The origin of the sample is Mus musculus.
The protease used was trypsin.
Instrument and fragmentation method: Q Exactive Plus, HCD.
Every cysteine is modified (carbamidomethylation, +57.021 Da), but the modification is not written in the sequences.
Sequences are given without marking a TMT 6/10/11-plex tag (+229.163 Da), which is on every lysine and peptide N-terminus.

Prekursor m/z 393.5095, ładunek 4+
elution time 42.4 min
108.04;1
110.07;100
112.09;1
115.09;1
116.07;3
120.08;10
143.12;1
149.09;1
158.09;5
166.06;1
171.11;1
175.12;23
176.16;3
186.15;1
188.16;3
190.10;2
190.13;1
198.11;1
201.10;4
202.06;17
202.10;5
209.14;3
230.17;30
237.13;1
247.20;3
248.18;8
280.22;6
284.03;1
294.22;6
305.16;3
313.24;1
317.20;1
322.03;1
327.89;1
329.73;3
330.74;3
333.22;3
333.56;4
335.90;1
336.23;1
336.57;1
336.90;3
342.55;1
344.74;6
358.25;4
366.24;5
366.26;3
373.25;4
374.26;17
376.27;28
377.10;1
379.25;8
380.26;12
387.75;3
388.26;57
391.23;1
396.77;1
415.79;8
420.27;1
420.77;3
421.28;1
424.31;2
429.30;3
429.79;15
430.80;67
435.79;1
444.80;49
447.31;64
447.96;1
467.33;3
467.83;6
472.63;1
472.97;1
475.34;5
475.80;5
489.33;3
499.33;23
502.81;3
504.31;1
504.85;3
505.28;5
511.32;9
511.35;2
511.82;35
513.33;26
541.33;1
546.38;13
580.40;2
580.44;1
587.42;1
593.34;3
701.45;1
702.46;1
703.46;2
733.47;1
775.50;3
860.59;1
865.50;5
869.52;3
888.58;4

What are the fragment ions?
376.27 -> y1 | 447.31 -> y2 | 546.38 -> y3 | 587.42 -> b1 | 294.22 -> b1 2+ | 344.74 -> b2 2+ | 775.50 -> b3 | 388.26 -> b3 2+ | 888.58 -> b4 | 444.80 -> b4 2+ | 513.33 -> b5 2+ | 342.55 -> b5 3+ | 429.30 -> y2-H2O | 379.25 -> b3-H2O 2+ | 435.79 -> b4-H2O 2+ | 860.59 -> a4 | 143.12 -> int VA-CO | 171.11 -> int VA | 209.14 -> int HV-CO | 237.13 -> int HV | 110.07 -> H immonium | 230.17 -> whole tag

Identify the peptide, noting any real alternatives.
KTSLHVAK - secure, 99%

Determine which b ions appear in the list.
b1, b2, b3, b4 and b5.

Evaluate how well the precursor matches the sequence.
The theoretical value, m/z 393.5117, yields a relative error of -5.5 ppm.